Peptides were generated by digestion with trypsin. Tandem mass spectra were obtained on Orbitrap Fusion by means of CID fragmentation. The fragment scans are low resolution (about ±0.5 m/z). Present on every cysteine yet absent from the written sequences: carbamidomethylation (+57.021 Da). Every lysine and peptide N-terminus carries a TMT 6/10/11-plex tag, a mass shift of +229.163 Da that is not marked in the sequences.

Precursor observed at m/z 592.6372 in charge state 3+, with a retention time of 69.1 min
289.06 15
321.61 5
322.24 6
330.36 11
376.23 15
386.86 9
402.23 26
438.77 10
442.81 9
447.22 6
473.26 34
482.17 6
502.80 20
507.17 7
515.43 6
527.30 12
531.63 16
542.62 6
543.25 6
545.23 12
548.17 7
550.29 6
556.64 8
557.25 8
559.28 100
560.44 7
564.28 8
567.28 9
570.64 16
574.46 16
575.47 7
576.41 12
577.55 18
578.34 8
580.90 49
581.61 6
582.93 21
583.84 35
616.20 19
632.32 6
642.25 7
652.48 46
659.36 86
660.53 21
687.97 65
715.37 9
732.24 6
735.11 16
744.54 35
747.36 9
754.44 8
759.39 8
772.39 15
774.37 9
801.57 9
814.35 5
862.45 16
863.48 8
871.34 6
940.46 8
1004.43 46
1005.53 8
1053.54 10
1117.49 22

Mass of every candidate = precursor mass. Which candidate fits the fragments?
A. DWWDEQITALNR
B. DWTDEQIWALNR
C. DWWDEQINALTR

B
b and y ions matched in the spectrum: 5 for A, 13 for B and 3 for C.

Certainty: 99%
Peak annotations: 289.06: y2 | 330.36: y5++ | 386.86: y6++ | 402.23: y3 | 473.26: y4 | 502.80: b6++ | 515.43: y8++ | 550.29: b7-H2O++ | 559.28: b7++ | 632.32: b3 | 642.25: y5-NH3 | 652.48: b8++ | 659.36: y5 | 660.53: y5 iso1 | 687.97: b9++ | 744.54: b10++ | 747.36: b4 | 772.39: y6 | 801.57: b11++ | 1004.43: b6 | 1005.53: b6 iso1 | 1117.49: b7